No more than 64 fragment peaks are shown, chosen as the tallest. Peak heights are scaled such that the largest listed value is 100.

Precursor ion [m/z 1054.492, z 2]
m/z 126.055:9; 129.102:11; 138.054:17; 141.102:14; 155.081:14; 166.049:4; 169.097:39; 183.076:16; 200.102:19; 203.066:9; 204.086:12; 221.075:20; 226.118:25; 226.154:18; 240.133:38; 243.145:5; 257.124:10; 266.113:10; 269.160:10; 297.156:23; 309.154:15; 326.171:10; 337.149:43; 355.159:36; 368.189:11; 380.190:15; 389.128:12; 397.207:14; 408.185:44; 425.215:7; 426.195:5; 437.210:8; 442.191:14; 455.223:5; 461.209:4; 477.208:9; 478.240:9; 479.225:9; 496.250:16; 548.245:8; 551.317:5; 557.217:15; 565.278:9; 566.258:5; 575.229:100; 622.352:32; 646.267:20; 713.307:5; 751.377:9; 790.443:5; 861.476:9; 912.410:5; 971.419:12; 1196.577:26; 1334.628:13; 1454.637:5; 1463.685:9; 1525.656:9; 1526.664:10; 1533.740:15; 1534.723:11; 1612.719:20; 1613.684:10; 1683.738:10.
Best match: AQGPAASAEEPKPVEAPAAN(deam)SD (90%)
Mods: deamidation on N20
Elemental formula: C88H138N24O36
Calculated mass: 2106.9706 Da
Backbone bonds with an ion: 10 of 21
Source protein: Brain acid soluble protein 1 (BASP1, P80723)
Organism: Homo sapiens
Stretches of unproven order: A1-Q2, P4-A5, S7-A8, P11-K12, P13-E15, P17-N20, S21-D22
Interpreted peaks:
141.10  int. PA-CO
155.08  int. GP
169.10  int. PA
183.08  b2-NH3
200.10  b2
203.07  y2-H2O
221.08  y2
226.12  int. GPA
226.15  int. PK
240.13  int. PAA
257.12  b3
297.16  int. GPAA
326.17  int. PVE
337.15  b4-NH3
355.16  int. PAAN(deam)
389.13  y4-H2O
397.21  int. PVEA
408.19  b5-NH3
425.22  b5
442.19  int. PAAN(deam)S
478.24  b6-H2O
479.23  b6-NH3
496.25  b6
551.32  int. PKPVE
557.22  y6-H2O
565.28  b7-H2O
566.26  b7-NH3
575.23  y6
622.35  int. PKPVEA
646.27  y7
912.41  b10
971.42  y10
1196.58  y12
1454.64  y14
1533.74  b16
1612.72  y16
1683.74  y17

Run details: The sample was taken from Homo sapiens. Recorded for this sample: run type: fraction series; material: post-mortem brain tissue; clinical group: dementia; fraction: ERLIC fraction 18. Frag. method: HCD.